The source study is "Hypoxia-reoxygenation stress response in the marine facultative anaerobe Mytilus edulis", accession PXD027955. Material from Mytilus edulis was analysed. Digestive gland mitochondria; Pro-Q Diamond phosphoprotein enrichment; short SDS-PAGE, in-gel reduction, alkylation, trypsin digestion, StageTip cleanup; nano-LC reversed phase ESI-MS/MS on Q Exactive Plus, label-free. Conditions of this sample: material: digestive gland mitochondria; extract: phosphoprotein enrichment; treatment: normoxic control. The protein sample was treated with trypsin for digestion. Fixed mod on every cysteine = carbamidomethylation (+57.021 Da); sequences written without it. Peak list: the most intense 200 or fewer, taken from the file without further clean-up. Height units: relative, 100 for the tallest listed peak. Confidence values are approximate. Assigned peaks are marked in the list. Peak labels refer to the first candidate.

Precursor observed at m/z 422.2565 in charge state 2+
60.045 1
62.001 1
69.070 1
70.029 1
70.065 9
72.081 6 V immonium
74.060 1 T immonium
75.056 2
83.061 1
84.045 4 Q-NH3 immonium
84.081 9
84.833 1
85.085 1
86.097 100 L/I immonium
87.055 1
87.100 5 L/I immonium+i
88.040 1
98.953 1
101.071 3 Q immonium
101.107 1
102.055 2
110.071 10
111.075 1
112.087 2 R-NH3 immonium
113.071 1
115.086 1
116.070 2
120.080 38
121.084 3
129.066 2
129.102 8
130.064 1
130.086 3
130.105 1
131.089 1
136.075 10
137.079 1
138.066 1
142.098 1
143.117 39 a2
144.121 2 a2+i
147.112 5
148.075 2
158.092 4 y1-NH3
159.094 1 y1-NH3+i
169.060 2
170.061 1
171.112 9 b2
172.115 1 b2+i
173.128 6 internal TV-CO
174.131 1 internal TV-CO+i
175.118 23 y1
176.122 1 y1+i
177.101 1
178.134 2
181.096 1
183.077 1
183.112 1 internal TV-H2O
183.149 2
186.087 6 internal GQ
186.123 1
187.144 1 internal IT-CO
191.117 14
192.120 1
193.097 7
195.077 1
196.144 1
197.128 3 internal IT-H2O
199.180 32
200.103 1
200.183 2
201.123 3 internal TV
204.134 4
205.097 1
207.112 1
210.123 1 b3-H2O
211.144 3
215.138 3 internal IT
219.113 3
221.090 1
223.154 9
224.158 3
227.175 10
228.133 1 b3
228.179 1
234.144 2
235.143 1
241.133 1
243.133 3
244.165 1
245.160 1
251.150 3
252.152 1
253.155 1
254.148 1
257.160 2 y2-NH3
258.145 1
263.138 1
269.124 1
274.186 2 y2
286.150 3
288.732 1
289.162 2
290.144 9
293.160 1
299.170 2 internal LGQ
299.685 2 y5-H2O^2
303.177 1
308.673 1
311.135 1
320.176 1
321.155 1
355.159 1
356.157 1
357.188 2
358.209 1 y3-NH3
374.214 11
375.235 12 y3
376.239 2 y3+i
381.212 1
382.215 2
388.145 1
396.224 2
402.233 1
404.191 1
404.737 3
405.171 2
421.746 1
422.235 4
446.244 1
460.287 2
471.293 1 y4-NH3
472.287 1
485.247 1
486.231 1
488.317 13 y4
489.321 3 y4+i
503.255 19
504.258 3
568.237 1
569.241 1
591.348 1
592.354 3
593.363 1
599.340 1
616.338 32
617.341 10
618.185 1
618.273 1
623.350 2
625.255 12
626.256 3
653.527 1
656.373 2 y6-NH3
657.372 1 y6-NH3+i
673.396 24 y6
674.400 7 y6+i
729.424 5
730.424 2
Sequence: GLGQITVR
Assignment confidence: 98%
Could also be: nothing close
PTMs: none
Molecular formula: C36H66N12O11
Monoisotopic mass: 842.4974 Da
Error: +1.2 ppm
Cleavages seen: 6 of 7
Protein match: Nicotinic receptor-associated protein 1,Protein BONZAI 1,Copine-E,Copine-5,Protein BONZAI 2,Copine-8,Copine-1,Copine-2,Copine-A,Copine-4,Copine-B,Cop ine-9,Copine-7,Copine-6,Copine-3 (MEDL_12388, A0A8S3QL98)
Protein positions: 271-278
Observed mass: 842.498 Da